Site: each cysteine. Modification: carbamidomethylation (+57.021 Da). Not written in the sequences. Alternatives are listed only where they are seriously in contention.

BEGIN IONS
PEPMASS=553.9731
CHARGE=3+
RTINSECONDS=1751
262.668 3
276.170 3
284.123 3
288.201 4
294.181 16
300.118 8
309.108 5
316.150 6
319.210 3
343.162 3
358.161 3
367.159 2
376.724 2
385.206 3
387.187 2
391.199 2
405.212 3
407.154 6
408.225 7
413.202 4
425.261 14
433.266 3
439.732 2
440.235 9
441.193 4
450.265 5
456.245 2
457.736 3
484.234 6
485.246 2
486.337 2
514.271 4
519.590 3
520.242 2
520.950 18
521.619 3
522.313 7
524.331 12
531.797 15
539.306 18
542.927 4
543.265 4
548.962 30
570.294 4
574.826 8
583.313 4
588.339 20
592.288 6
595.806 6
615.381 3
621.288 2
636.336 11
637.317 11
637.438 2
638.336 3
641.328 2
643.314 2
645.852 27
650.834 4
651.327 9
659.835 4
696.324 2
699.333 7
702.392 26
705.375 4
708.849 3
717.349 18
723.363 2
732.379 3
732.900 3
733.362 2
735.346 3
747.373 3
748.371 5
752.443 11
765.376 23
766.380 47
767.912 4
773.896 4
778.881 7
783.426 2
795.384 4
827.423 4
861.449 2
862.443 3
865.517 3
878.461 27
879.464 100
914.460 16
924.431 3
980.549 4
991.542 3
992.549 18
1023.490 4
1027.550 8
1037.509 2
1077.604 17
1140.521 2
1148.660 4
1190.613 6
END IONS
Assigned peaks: 288.201 is y2 +LR, 425.261 is y3 +H, 524.331 is y4 +V, 262.668 is y4(2+), 319.210 is y5(2+) +L, 752.443 is y6 +D, 376.724 is y6(2+), 865.517 is y7 +L, 433.266 is y7(2+), 980.549 is y8 +D, 1077.604 is y9 +P, 539.306 is y9(2+), 574.826 is y10(2+) +A, 520.950 is y14(3+), 583.313 is b6, 795.384 is b8 +PD, 1023.490 is b10 +LD
Best hit: VPSDIAPDLDLVHLR, fairly high, 90%
Molecular formula: C74H122N20O23 | Precursor mass error: -1.0 ppm | Explained intensity: 16% | Measured neutral mass: 1658.897 Da
Probable co-eluting peptide: NLDQYISKEFEFK, 3+, precursor 554.28. Ions: 294.181 is y2, 343.162 is b3, 570.294 is y4, 699.333 is y5, 827.423 is y6, 914.460 is y7, 1027.550 is y8, 1190.613 is y9

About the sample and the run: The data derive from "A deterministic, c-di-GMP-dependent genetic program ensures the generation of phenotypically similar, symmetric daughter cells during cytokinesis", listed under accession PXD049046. The sample material stems from Myxococcus xanthus. The protease used was trypsin. Spectra were acquired by HCD fragmentation; the instrument was Orbitrap Exploris 480.